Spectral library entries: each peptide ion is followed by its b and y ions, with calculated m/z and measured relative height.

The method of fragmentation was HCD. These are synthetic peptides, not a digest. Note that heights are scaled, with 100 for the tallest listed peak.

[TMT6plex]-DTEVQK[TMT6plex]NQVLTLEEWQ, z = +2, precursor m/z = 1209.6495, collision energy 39
mz:147.076 ab:18 <y_1>
mz:333.156 ab:14 <y_2>
mz:345.197 ab:31 <b_1>
mz:446.245 ab:11 <b_2>
mz:575.287 ab:42 <b_3>
mz:674.356 ab:21 <b_4>
mz:701.391 ab:100 <b_8++>
mz:750.925 ab:66 <b_9++>
mz:802.414 ab:16 <b_5>
mz:807.467 ab:37 <b_10++>
mz:857.991 ab:23 <b_11++>
mz:914.533 ab:6 <b_12++>
mz:979.054 ab:11 <b_13++>
mz:1043.575 ab:4 <b_14++>
mz:1136.615 ab:1 <b_15++>
mz:1159.672 ab:4 <b_6>
mz:1273.715 ab:6 <b_7>
mz:1401.774 ab:8 <b_8>
mz:1500.842 ab:3 <b_9>
mz:1613.926 ab:2 <b_10>

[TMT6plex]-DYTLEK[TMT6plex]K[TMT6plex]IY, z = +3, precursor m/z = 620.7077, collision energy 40
mz:182.081 ab:5 <y_1>
mz:295.165 ab:2 <y_2>
mz:345.197 ab:100 <b_1>
mz:505.344 ab:25 <y_4++>
mz:508.260 ab:28 <b_2>
mz:569.865 ab:9 <y_5++>
mz:604.850 ab:17 <b_6++>
mz:609.308 ab:31 <b_3>
mz:626.407 ab:9 <y_6++>
mz:652.423 ab:19 <y_3>
mz:676.931 ab:15 <y_7++>
mz:722.392 ab:16 <b_4>
mz:758.463 ab:26 <y_8++>
mz:1009.681 ab:3 <y_4>
mz:1138.724 ab:4 <y_5>

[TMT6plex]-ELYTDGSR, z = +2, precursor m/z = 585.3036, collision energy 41
mz:175.119 ab:29 <y_1>
mz:262.151 ab:2 <y_2>
mz:319.172 ab:100 <y_3>
mz:359.213 ab:37 <b_1>
mz:434.199 ab:5 <y_4>
mz:472.297 ab:32 <b_2>
mz:535.247 ab:4 <y_5>
mz:635.360 ab:21 <b_3>
mz:698.310 ab:6 <y_6>
mz:736.408 ab:6 <b_4>
mz:811.394 ab:14 <y_7>
mz:851.435 ab:28 <b_5>
mz:908.456 ab:6 <b_6>
mz:995.488 ab:5 <b_7>

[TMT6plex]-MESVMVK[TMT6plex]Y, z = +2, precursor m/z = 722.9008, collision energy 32
mz:361.211 ab:34 <b_1>
mz:490.253 ab:51 <b_2>
mz:539.339 ab:58 <y_2>
mz:577.285 ab:39 <b_3>
mz:632.364 ab:100 <b_7++>
mz:638.407 ab:33 <y_3>
mz:676.354 ab:57 <b_4>
mz:769.448 ab:58 <y_4>
mz:807.394 ab:72 <b_5>
mz:868.516 ab:22 <y_5>
mz:906.463 ab:64 <b_6>
mz:955.548 ab:53 <y_6>
mz:1084.591 ab:50 <y_7>

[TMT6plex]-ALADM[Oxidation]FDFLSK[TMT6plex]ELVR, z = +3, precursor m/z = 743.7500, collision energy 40
mz:175.119 ab:67 <y_1>
mz:274.187 ab:7 <y_2>
mz:301.207 ab:65 <b_1>
mz:387.271 ab:23 <y_3>
mz:414.291 ab:46 <b_2>
mz:437.290 ab:9 <y_5++>
mz:480.806 ab:7 <y_6++>
mz:485.328 ab:32 <b_3>
mz:516.314 ab:7 <y_4>
mz:537.348 ab:8 <y_7++>
mz:600.355 ab:100 <b_4>
mz:610.882 ab:86 <y_8++>
mz:668.395 ab:6 <y_9++>
mz:741.930 ab:11 <y_10++>
mz:747.391 ab:10 <b_5>
mz:815.447 ab:1 <y_11++>
mz:894.459 ab:1 <b_6>
mz:908.479 ab:1 <y_13++>
mz:921.989 ab:1 <b_12++>
mz:960.604 ab:18 <y_6>
mz:1009.486 ab:7 <b_7>
mz:1028.065 ab:1 <b_14++>
mz:1073.688 ab:10 <y_7>
mz:1156.555 ab:1 <b_8>
mz:1220.756 ab:11 <y_8>
mz:1335.783 ab:8 <y_9>
mz:1482.852 ab:5 <y_10>

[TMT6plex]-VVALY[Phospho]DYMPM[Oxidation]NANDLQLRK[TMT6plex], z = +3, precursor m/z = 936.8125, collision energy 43
mz:329.239 ab:100 <b_1>
mz:376.276 ab:40 <y_1>
mz:387.263 ab:3 <y_4++>
mz:428.307 ab:88 <b_2>
mz:443.805 ab:43 <y_5++>
mz:499.344 ab:77 <b_3>
mz:501.319 ab:4 <y_6++>
mz:532.377 ab:6 <y_2>
mz:593.859 ab:4 <y_8++>
mz:612.428 ab:47 <b_4>
mz:645.461 ab:4 <y_3>
mz:650.880 ab:7 <y_9++>
mz:773.519 ab:5 <y_4>
mz:855.458 ab:10 <b_5>
mz:886.604 ab:22 <y_5>
mz:970.485 ab:45 <b_6>
mz:1001.630 ab:4 <y_6>
mz:1115.673 ab:3 <y_7>
mz:1133.548 ab:9 <b_7>
mz:1186.711 ab:3 <y_8>
mz:1264.589 ab:4 <b_8>
mz:1300.753 ab:4 <y_9>

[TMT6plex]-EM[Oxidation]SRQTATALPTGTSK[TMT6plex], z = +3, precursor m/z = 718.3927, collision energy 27
mz:359.213 ab:5 <b_1>
mz:375.194 ab:3 <b_4++>
mz:376.276 ab:10 <y_1>
mz:410.242 ab:32 <y_6++>
mz:463.308 ab:13 <y_2>
mz:466.784 ab:4 <y_7++>
mz:489.747 ab:1 <b_6++>
mz:525.266 ab:2 <b_7++>
mz:564.355 ab:9 <y_3>
mz:575.790 ab:9 <b_8++>
mz:611.308 ab:34 <b_9++>
mz:621.377 ab:32 <y_4>
mz:667.850 ab:38 <b_10++>
mz:716.377 ab:3 <b_11++>
mz:722.425 ab:28 <y_5>
mz:766.901 ab:3 <b_12++>
mz:780.949 ab:7 <y_13++>
mz:795.411 ab:2 <b_13++>
mz:819.477 ab:100 <y_6>
mz:824.465 ab:4 <y_14++>
mz:845.935 ab:2 <b_14++>
mz:897.983 ab:1 <y_15++>
mz:932.561 ab:6 <y_7>
mz:1003.599 ab:4 <y_8>
mz:1104.646 ab:2 <y_9>
mz:1150.572 ab:1 <b_8>
mz:1175.683 ab:2 <y_10>
mz:1221.609 ab:5 <b_9>
mz:1334.694 ab:8 <b_10>

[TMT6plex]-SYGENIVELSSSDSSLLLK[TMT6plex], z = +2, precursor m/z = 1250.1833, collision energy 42
mz:317.202 ab:54 <b_1>
mz:376.276 ab:78 <y_1>
mz:480.266 ab:27 <b_2>
mz:489.360 ab:45 <y_2>
mz:537.287 ab:25 <b_3>
mz:602.444 ab:23 <y_3>
mz:666.330 ab:48 <b_4>
mz:715.528 ab:7 <y_4>
mz:780.373 ab:100 <b_5>
mz:802.560 ab:5 <y_5>
mz:889.592 ab:11 <y_6>
mz:893.457 ab:41 <b_6>
mz:992.525 ab:19 <b_7>
mz:1004.619 ab:2 <y_7>
mz:1121.568 ab:17 <b_8>
mz:1178.683 ab:3 <y_9>
mz:1234.652 ab:3 <b_9>
mz:1265.715 ab:2 <y_10>

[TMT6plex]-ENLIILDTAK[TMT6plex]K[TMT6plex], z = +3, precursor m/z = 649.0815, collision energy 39
mz:359.213 ab:28 <b_1>
mz:367.270 ab:5 <y_2++>
mz:376.276 ab:30 <y_1>
mz:402.789 ab:7 <y_3++>
mz:453.313 ab:100 <y_4++>
mz:473.256 ab:34 <b_2>
mz:510.826 ab:10 <y_5++>
mz:567.368 ab:13 <y_6++>
mz:586.340 ab:51 <b_3>
mz:623.910 ab:15 <y_7++>
mz:680.452 ab:12 <y_8++>
mz:699.424 ab:47 <b_4>
mz:733.534 ab:5 <y_2>
mz:736.994 ab:4 <y_9++>
mz:785.484 ab:6 <b_10++>
mz:794.016 ab:6 <y_10++>
mz:804.571 ab:5 <y_3>
mz:812.508 ab:21 <b_5>
mz:905.618 ab:8 <y_4>
mz:925.592 ab:6 <b_6>
mz:1020.645 ab:8 <y_5>
mz:1040.619 ab:15 <b_7>
mz:1133.729 ab:9 <y_6>
mz:1141.667 ab:2 <b_8>
mz:1212.704 ab:1 <b_9>
mz:1246.813 ab:6 <y_7>
mz:1359.898 ab:1 <y_8>

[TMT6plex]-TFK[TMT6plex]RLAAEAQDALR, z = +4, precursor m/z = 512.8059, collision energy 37
mz:175.119 ab:33 <y_1>
mz:331.218 ab:5 <b_1>
mz:359.240 ab:43 <y_3>
mz:459.287 ab:19 <b_8+++>
mz:474.267 ab:14 <y_4>
mz:482.966 ab:10 <b_9+++>
mz:525.652 ab:14 <b_10+++>
mz:563.994 ab:100 <b_11+++>
mz:587.674 ab:19 <b_12+++>
mz:602.326 ab:10 <y_5>
mz:625.368 ab:10 <b_13+++>
mz:673.363 ab:10 <y_6>
mz:688.427 ab:5 <b_8++>
mz:723.945 ab:5 <b_9++>
mz:845.488 ab:10 <b_11++>
mz:881.007 ab:5 <b_12++>